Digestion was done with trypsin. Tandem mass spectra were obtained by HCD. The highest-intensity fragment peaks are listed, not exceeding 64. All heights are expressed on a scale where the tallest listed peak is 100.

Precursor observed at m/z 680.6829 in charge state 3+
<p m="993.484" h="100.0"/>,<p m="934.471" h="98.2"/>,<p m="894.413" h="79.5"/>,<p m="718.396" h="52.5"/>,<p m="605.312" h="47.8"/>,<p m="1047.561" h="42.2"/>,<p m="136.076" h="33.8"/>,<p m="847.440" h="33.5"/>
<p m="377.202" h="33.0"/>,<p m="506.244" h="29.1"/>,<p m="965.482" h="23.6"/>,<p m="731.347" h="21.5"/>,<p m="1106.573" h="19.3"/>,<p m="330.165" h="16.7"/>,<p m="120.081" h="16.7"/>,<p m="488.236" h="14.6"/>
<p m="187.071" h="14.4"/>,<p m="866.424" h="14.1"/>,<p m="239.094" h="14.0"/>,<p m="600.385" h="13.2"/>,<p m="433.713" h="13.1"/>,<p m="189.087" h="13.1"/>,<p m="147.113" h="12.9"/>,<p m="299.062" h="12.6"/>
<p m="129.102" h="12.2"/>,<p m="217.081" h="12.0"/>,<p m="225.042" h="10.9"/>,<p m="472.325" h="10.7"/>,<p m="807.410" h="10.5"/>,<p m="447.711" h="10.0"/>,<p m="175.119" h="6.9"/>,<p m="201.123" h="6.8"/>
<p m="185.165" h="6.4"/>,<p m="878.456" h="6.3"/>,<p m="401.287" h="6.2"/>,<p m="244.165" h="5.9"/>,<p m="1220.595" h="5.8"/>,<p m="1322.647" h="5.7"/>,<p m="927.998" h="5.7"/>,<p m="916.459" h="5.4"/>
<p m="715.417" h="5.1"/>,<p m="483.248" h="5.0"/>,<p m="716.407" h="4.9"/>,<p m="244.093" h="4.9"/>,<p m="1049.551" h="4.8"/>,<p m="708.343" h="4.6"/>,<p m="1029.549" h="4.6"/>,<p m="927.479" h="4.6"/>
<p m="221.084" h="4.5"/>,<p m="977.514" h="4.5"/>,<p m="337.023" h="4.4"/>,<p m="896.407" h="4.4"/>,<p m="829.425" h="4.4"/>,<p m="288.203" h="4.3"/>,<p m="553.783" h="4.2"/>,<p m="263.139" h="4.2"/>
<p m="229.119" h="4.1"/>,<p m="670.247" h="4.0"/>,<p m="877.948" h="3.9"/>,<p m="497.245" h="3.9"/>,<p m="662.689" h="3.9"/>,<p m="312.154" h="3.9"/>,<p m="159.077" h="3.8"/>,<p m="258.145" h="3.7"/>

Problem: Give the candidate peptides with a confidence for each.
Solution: (+43.01)-ALERSMYVLSELVETEK
Conf.: very strong

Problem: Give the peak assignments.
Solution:
993.484,b8+
934.471,y8+
894.413,b7+
718.396,y6+
605.312,y5+
1047.561,y9+
136.076,Y immonium
847.440,y7+
377.202,y3+
506.244,y4+
965.482,a8+
731.347,b6+
1106.573,b9+
330.165,internal-LSE
488.236,y4-H2O+
866.424,a7+
189.087,internal-SE-CO
147.113,y1+
129.102,y1-H2O+
217.081,internal-SE
447.711,b7++
201.123,internal-LS
1322.647,b11+
916.459,y8-H2O+
1029.549,y9-H2O+
829.425,y7-H2O+
553.783,b9++
263.139,internal-YV
229.119,internal-VE
497.245,b8++
312.154,internal-LSE-H2O
258.145,y2-H2O+

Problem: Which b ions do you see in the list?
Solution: b6, b7, b8, b9 and b11.

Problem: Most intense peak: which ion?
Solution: For m/z 993.484, the assignment is b8+: the first 8 residues (ALERSMYV), charge 1+.

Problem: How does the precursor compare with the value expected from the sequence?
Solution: Expected m/z 680.6821; deviation +1.2 ppm.

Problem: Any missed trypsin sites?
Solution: The number of missed sites is 1: after R4.